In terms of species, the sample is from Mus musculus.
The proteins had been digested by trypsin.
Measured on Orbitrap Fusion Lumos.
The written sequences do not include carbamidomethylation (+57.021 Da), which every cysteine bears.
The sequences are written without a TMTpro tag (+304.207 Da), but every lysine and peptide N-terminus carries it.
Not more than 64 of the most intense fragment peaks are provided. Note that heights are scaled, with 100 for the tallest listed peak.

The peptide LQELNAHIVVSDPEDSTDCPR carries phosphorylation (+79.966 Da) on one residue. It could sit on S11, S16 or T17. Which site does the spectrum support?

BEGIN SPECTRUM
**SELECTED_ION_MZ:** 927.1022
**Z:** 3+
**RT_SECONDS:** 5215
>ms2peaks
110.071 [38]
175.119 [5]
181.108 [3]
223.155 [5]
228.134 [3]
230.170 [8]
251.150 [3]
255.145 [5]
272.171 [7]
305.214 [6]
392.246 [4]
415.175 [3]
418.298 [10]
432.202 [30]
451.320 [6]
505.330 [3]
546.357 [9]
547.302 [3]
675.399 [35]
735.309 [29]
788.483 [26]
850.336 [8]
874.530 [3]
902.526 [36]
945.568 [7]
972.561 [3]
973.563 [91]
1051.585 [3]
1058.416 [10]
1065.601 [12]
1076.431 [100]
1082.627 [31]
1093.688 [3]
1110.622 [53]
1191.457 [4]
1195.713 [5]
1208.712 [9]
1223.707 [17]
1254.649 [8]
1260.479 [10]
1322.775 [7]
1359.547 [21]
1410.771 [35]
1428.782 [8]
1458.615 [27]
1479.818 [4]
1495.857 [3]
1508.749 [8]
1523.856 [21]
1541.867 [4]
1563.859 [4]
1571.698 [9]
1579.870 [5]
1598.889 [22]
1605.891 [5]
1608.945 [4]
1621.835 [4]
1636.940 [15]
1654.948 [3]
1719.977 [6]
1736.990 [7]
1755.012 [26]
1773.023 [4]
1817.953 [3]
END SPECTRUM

The peptide is LQELNAHIVVS[Phospho]DPEDSTDCPR; the site is S11. The evidence from y6 at 735.309, y7 at 850.336 and y9 at 1076.431 fits S11 and not S16. Ion evidence (y6 at 735.309, y7 at 850.336 and y9 at 1076.431) fits S11, not T17.

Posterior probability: 99%
Annotation:
ion	m/z
H immonium	110.071
y1	175.119
int(HI-CO)	223.155
int(LN)	228.134
int(HI)	251.150
y2-NH3	255.145
y2	272.171
whole tag	305.214
y3-NH3	415.175
b1	418.298
y3	432.202
b2	546.357
b7-NH3++	547.302
b3	675.399
y6	735.309
b4	788.483
y7	850.336
a5	874.530
b5	902.526
a6	945.568
b6	973.563
y9-H2O	1058.416
y9	1076.431
a7	1082.627
b7	1110.622
y10	1191.457
a8	1195.713
b8	1223.707
y11-H3PO4	1260.479
b9	1322.775
y12-H3PO4	1359.547
y13-H3PO4	1458.615
y14-H3PO4	1571.698
b12-H3PO4	1605.891